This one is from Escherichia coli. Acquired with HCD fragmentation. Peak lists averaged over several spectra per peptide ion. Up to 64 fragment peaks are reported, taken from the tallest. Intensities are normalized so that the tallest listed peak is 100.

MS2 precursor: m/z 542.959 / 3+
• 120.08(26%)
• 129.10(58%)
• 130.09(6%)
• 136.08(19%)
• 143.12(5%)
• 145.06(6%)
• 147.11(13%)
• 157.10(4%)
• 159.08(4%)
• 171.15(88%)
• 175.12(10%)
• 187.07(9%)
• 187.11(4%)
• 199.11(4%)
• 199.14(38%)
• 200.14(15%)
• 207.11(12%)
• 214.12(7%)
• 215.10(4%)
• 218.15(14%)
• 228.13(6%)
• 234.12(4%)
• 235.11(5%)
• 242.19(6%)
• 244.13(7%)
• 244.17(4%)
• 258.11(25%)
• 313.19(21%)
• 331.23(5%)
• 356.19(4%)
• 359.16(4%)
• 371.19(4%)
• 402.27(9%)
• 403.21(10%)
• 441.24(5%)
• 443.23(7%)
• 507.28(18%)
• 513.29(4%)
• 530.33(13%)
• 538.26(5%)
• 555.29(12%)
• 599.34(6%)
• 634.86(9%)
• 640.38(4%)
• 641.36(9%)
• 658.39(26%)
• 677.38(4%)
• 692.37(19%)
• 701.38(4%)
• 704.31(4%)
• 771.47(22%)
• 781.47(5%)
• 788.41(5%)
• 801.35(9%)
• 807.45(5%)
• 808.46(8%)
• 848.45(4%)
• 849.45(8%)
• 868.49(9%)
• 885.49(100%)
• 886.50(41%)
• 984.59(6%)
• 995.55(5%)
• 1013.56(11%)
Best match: SGVDAAIKPGNTLPMR
Conf.: 0.99
Mods: none; Chemical formula: C69H119N21O22S; Monoisotopic mass: 1625.8559 Da; Intensity explained: 17%; Cleavages seen: 9 of 15; Taxon: Escherichia coli; Order taken from the database: S1-G2, A6-I7, G10-L13, P14-M15
Labelled peaks: b2 at 145.06, y1 at 175.12, b3 at 244.13, DAA internal at 258.11, b4 at 359.16, DAAI internal at 371.19, y3 at 403.21, y8(2+) at 443.23, y9(2+) at 507.28, y11(2+) at 599.34, y12(2+) at 634.86, y13(2+) at 692.37, y7 at 788.41, y9-H2O at 995.55, y9 at 1013.56